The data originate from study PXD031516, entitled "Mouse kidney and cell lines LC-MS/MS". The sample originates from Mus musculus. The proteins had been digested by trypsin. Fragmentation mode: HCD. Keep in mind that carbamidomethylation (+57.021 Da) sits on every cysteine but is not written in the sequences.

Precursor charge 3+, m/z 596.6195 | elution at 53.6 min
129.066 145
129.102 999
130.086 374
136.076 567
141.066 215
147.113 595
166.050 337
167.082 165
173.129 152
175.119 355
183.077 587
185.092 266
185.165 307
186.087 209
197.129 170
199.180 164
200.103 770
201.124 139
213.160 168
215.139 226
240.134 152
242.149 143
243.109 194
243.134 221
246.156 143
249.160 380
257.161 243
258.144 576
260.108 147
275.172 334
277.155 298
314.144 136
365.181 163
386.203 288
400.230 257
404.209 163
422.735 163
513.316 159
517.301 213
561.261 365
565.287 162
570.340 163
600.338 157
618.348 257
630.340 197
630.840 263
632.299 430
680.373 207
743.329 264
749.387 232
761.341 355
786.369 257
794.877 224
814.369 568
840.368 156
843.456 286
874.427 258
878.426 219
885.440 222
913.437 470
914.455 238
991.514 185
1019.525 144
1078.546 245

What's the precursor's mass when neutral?
1786.837 Da, from (m/z − 1.00728) × 3.

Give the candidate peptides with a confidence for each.
AQMQNHSLEMTLEQK
Confidence: very strong

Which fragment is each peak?
| m/z | ion |
|---|---|
| 147.113 | y1+ +K |
| 275.172 | y2+ +Q |
| 517.301 | y4+ +LE |
| 618.348 | y5+ +T |
| 749.387 | y6+ +M |
| 878.426 | y7+ +E |
| 991.514 | y8+ +L |
| 1078.546 | y9+ +S |
| 794.877 | y13++ |
| 200.103 | b2+ +AQ |
| 129.102 | y1-H2O+ |
| 130.086 | y1-NH3+ |
| 257.161 | y2-H2O+ |
| 258.144 | y2-NH3+ |
| 386.203 | y3-H2O+ |
| 600.338 | y5-H2O+ |
| 786.369 | y13-NH3++ |
| 183.077 | b2-NH3+ |

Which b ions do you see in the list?
b2.